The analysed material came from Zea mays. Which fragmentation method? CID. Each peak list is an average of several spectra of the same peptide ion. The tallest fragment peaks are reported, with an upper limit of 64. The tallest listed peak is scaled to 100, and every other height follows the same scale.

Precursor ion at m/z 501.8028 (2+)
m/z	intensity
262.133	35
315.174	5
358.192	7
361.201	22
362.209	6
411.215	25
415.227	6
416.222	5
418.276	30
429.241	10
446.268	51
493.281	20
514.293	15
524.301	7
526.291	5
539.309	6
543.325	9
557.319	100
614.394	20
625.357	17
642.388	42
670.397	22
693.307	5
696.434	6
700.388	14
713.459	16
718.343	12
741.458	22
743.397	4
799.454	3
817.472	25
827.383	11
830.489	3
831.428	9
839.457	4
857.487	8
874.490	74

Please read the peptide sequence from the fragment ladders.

The uncharged mass of the precursor at m/z 501.8028 (2+) is 1001.591 Da.

y ions: C-terminus first, starting mass water plus a proton (19.018):
y2 262.133: +243.115 = a gap (could be D + K, or G + W, or R + S, in either order)
y3 361.201: +99.068 = V
y5 557.319: +196.118 = a gap (could be P + V, in either order)
y6 670.397: +113.078 = L/I
y7 817.472: +147.075 = F
y8 874.490: +57.018 = G
Last y ion to whole peptide (MH+): 128.11 = K

b ions in order from the N-terminus, measured from a proton (1.007):
b(n) 446.268: +445.261 = an open gap
b(n) 543.325: +97.057 = P
b(n) 642.388: +99.063 = V
b(n) 741.458: +99.070 = V
Remaining mass between the last b ion and MH+ - H2O: 243.13 = a gap (could be D + K, or R + S, in either order)

The steps fix KGFLPVV<gap 243.115>, where a mass stands for residues that they leave open. Read L as L or I.

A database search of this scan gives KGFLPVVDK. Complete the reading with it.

243.115 Da is DK, whose residues add up to 243.122.
Its calculated mass is 1001.591 Da, and the precursor gives 1001.591.

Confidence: 0.99
Peak labels: 557.319 y5; 874.490 y8; 446.268 b4; 642.388 b6; 262.133 y2; 418.276 a4; 817.472 y7; 411.215 internal PVVD; 741.458 b7; 670.397 y6; 361.201 y3; 614.394 a6; 493.281 precursor-NH3++; 625.357 b6-NH3; 713.459 a7; 429.241 b4-NH3; 543.325 b5; 362.209 y3 isotope; 539.309 y5-H2O; 415.227 internal GFLP; 526.291 b5-NH3; 315.174 b3-H2O; 839.457 b8-NH3; 799.454 y7-H2O